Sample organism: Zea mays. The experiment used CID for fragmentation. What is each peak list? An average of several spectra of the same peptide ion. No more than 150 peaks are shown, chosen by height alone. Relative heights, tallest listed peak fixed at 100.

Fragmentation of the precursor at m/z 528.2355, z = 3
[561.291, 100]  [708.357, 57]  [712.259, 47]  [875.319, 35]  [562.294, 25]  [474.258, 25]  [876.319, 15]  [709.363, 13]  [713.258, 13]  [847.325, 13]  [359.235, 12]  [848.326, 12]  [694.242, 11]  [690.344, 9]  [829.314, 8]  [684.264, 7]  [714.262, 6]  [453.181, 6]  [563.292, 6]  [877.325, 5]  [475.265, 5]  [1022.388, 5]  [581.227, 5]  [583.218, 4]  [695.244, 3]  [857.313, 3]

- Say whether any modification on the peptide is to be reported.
  None to report.

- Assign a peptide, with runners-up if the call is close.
  EHWSDGYFSDIAR (very strong)

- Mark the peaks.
  - 359.235: y3
- 474.258: y4
- 561.291: y5
- 708.357: y6
- 453.181: b3
- 712.259: b6
- 875.319: b7
- 1022.388: b8
- 690.344: y6-H2O
- 694.242: b6-H2O
- 857.313: b7-H2O
- 684.264: a6
- 847.325: a7
- 475.265: y4 iso1
- 562.294: y5 iso1
- 563.292: y5 iso2
- 695.244: b6-H2O iso1
- 709.363: y6 iso1
- 713.258: b6 iso1
- 714.262: b6 iso2
- 848.326: a7 iso1
- 876.319: b7 iso1
- 877.325: b7 iso2

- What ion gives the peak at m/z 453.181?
  The signal at m/z 453.181 is annotated b3: the first 3 residues (EHW), charge 1+.

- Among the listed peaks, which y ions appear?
  y3, y4, y5 and y6.